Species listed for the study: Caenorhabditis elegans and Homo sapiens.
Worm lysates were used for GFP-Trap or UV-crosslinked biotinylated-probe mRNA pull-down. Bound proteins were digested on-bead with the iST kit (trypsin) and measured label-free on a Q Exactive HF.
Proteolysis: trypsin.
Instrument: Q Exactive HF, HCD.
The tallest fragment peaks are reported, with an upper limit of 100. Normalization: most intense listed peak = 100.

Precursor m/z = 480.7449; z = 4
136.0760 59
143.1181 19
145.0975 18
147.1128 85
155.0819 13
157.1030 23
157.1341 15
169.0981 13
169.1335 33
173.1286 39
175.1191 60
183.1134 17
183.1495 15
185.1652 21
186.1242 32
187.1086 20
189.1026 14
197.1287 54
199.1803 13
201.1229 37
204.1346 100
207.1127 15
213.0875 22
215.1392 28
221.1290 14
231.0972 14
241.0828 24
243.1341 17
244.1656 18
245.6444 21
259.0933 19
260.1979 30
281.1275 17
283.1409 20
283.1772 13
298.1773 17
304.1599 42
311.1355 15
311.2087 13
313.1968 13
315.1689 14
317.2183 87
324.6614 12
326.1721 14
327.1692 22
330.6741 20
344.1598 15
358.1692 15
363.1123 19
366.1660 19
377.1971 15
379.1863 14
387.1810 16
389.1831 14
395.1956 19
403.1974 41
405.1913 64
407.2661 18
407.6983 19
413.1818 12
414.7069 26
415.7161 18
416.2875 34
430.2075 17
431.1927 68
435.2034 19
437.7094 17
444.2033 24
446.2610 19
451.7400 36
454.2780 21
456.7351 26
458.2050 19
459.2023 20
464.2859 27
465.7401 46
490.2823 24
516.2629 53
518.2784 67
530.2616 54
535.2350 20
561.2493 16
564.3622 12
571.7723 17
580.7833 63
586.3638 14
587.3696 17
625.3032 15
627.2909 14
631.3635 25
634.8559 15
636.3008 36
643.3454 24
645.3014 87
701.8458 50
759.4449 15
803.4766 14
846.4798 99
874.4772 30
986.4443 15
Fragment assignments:
mz,ion
175.1191,y1 +R
304.1599,y2 +E
330.6741,y5++ +RAE
395.1956,y6++ +E
451.7400,y7++ +L
516.2629,y8++ +E
580.7833,y9++ +E
645.3014,y10++ +E
701.8458,y11++ +L
405.1913,b3 +RM[Oxidation]T
518.2784,b4 +L
631.3635,b5 +L
571.7723,y9-H2O++
636.3008,y10-H2O++
387.1810,b3-H2O
454.2780,b4-CH4SO
377.1971,a3
490.2823,a4
Ranking:
- RM[Oxidation]TLLEEELERAEER - confident, 99%
Chemical formula: C78H134N24O30S
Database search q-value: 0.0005
Protein match: Tropomyosin isoforms a/b/d/f (lev-11, Q22866)
Species: Caenorhabditis elegans
Measured neutral mass: 1918.950 Da